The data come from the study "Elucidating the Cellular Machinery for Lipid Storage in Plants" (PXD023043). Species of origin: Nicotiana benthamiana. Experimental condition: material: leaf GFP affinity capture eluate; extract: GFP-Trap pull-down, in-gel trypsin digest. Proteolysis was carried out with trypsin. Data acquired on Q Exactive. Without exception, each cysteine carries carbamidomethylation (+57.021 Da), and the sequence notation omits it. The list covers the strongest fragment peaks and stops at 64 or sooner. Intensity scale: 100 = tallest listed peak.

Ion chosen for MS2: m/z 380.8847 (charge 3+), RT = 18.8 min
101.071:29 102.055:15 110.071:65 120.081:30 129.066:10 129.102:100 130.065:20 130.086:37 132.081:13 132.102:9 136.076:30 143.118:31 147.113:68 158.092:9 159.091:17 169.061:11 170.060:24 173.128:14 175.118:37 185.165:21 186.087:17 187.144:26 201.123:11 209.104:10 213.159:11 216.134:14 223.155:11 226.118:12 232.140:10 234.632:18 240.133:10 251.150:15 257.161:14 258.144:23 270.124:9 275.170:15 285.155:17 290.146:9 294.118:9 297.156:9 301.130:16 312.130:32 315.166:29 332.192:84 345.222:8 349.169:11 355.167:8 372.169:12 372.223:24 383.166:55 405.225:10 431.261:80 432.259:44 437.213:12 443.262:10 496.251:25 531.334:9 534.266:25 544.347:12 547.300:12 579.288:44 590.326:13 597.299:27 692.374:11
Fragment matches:
101.07,Imm-Q
110.07,Imm-H
129.10,y1-H2O
130.09,y1-NH3
147.11,y1
158.09,internal-GQ-CO
185.17,internal-IV-CO
186.09,internal-GQ
209.10,internal-HA
213.16,internal-IV
216.13,y4^2
257.16,y2-H2O
258.14,y2-NH3
275.17,y2
285.16,internal-VGQ
290.15,b6-H2O^2
294.12,b3-H2O
312.13,b3
315.17,y3-NH3
332.19,y3
383.17,b4
405.23,b8^2
431.26,y4
496.25,b5
544.35,y5
579.29,b6-H2O
597.30,b6
692.37,b7-H2O
Top candidate: SSHAITIVGQK
ID confidence: 99%
Not ruled out: none found
Formula: C49H85N15O16; Explained intensity: 59%; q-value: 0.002; Residues whose order the peaks leave open: S1-H3